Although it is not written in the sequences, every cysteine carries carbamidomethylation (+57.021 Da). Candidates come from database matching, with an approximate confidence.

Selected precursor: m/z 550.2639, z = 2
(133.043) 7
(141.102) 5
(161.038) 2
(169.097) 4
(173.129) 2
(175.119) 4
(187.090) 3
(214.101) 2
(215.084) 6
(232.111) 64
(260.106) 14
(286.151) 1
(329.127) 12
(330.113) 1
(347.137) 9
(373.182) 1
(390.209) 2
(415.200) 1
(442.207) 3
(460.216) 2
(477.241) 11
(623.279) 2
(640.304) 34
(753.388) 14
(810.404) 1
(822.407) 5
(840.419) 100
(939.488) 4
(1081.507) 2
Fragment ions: 175.12 -> y1 +R, 390.21 -> y3 +SQ, 477.24 -> y4 +S, 640.30 -> y5 +Y, 753.39 -> y6 +I, 840.42 -> y7 +S, 939.49 -> y8 +V, 260.11 -> b2 +CV, 347.14 -> b3 +S, 623.28 -> b5 +IY, 286.15 -> y2-NH3, 373.18 -> y3-NH3, 822.41 -> y7-H2O, 329.13 -> b3-H2O, 442.21 -> b4-H2O, 133.04 -> a1, 232.11 -> a2
Sequences that fit:
* CVSIYSSQR 99%
Modifications: only the fixed ones | Elemental formula: C45H74N14O16S | Error: +0.4 ppm | Share of listed intensity explained: 90% | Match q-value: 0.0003 | Stretches of unproven order: S7-Q8

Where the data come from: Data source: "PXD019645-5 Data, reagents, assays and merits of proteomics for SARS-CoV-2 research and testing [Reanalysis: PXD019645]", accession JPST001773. The digestion used trypsin. Instrument: Orbitrap Fusion Lumos.